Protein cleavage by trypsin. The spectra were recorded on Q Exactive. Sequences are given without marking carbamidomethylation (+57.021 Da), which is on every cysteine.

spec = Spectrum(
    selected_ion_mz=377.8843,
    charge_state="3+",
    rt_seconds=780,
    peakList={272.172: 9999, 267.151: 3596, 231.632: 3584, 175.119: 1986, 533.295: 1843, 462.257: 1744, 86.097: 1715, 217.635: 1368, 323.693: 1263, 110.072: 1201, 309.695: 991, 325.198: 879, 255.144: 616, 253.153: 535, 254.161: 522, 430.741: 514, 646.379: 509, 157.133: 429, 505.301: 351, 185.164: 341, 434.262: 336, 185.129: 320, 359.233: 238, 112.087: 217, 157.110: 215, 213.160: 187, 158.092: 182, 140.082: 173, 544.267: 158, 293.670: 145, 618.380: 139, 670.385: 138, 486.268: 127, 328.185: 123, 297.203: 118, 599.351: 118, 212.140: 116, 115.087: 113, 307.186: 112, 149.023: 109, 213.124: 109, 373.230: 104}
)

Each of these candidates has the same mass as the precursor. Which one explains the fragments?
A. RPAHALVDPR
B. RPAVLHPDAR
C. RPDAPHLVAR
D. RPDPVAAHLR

Best fit: A

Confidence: 99%
Peak identities:
- L/I immonium, 86.097
- H immonium, 110.072
- R-NH3 immonium, 112.087
- y1-H2O, 157.110
- int. AL-CO, 157.133
- y1-NH3, 158.092
- y1, 175.119
- int. AL, 185.129
- int. LV-CO, 185.164
- int. LV, 213.160
- b4++, 231.632
- b2, 254.161
- y2-NH3, 255.144
- b5++, 267.151
- y2, 272.172
- a3, 297.203
- b3-H2O, 307.186
- b6++, 323.693
- b3, 325.198
- int. LVD, 328.185
- b7++, 373.230
- b8++, 430.741
- a4, 434.262
- b4, 462.257
- y4, 486.268
- a5, 505.301
- b5, 533.295
- y5, 599.351
- a6, 618.380
- b6, 646.379
- y6, 670.385